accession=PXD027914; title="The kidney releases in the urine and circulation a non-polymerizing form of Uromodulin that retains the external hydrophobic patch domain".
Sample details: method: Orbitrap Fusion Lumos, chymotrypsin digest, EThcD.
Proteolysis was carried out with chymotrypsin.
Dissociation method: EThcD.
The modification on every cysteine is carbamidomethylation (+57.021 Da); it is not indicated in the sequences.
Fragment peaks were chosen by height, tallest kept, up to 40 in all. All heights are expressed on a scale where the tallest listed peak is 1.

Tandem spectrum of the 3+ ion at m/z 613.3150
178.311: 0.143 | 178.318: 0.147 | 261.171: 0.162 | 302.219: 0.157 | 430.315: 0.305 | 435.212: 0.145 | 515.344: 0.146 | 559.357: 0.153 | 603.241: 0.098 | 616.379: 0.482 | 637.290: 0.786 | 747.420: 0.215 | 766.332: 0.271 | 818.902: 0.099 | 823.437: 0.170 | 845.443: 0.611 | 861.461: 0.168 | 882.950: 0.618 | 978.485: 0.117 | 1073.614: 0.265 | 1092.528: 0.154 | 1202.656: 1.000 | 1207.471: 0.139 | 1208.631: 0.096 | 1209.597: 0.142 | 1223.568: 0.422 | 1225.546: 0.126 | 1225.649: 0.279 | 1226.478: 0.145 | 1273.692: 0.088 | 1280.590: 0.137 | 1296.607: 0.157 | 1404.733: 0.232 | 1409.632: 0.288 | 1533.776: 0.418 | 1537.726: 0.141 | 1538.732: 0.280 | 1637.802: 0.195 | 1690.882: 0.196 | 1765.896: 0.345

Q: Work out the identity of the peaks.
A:
1296.607 y11
435.212 z3
637.290 z5
766.332 z6
978.485 z8
1092.528 z9
1223.568 z10
1280.590 z11
1409.632 z12
1537.726 z13
818.902 z14^2
882.950 z15^2
302.219 c3
430.315 c4
559.357 c5
616.379 c6
747.420 c7
861.461 c8
1073.614 c10
1202.656 c11
1273.692 c12
1404.733 c13
1533.776 c14
845.443 c15^2
1538.732 z13+H
1637.802 z14+H
1765.896 z15+H

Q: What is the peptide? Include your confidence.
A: GKVKEGMNIVEAMERF
Posterior probability: 99%
Close rivals: nothing close